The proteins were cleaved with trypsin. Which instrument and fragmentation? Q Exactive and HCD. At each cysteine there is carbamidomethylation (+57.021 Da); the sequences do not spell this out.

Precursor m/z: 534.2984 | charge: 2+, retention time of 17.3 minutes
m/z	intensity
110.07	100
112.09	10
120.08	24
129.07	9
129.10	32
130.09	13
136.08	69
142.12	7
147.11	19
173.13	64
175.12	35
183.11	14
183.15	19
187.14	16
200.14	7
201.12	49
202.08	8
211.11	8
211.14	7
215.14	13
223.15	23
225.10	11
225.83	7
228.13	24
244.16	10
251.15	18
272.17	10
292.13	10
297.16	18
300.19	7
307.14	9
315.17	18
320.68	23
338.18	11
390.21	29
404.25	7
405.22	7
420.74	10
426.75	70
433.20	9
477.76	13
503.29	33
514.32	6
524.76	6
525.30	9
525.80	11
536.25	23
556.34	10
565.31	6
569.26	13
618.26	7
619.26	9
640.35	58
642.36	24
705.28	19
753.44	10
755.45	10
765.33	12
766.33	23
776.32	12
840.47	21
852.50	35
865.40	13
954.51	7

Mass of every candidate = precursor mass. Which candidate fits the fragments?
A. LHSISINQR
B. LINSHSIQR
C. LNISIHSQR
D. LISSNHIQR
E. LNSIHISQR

E

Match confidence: 99%
Fragment assignments: 110.07 -> H immonium; 640.35 -> y5; 175.12 -> y1; 503.29 -> y4; 390.21 -> y3; 228.13 -> b2; 320.68 -> y5++; 840.47 -> y7; 315.17 -> b3; 297.16 -> b3-H2O; 477.76 -> y8++; 338.18 -> internal SIH; 112.09 -> R-NH3 immonium; 753.44 -> y6; 420.74 -> y7++; 211.11 -> b2-NH3; 954.51 -> y8; 200.14 -> a2; 565.31 -> b5